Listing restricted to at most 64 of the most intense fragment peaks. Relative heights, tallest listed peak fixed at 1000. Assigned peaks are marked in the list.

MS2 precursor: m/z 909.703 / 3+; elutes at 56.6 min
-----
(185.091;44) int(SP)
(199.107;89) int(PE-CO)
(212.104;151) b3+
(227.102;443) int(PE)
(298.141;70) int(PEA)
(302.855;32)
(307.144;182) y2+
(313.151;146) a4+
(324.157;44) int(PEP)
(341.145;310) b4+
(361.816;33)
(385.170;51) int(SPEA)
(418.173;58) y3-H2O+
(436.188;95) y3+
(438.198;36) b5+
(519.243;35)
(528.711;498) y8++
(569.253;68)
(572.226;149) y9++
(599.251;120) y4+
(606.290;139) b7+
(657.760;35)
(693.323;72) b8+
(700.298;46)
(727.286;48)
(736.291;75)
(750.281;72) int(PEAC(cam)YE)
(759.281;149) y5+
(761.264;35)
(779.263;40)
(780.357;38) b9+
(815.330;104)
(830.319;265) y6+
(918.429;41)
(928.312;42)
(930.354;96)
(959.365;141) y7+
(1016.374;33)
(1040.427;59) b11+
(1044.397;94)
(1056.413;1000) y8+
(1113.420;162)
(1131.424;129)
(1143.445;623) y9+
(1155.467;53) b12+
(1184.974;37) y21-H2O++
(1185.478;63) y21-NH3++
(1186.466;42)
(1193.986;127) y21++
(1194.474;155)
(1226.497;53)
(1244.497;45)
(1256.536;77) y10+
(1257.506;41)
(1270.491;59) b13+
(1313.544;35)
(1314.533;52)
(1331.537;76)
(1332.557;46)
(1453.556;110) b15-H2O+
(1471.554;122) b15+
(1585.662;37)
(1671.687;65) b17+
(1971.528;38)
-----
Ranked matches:
1) GGPEPPASSEMDDNSLSPEAC(cam)YEC(cam)K [0.99]
Chemical formula: C110H167N29O46S3 | Theoretical neutral mass: 2726.0782 Da | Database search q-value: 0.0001 | From protein: Fibrillin-1 (Fbn1, Q61554) | Location: 2697-2721 | Species: Mus musculus | Neutral mass: 2726.087 Da | Stretches of unproven order: G1-P3, P6-A7, E10-M11, N14-S15, C24-K25

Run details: Organism(s): Mus musculus. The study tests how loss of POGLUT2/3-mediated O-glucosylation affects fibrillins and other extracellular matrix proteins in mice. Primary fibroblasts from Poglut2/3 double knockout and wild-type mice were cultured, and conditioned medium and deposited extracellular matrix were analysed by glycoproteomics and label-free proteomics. Peptides were generated by digestion with trypsin. Instrument used: Q Exactive. Fragmentation used: HCD.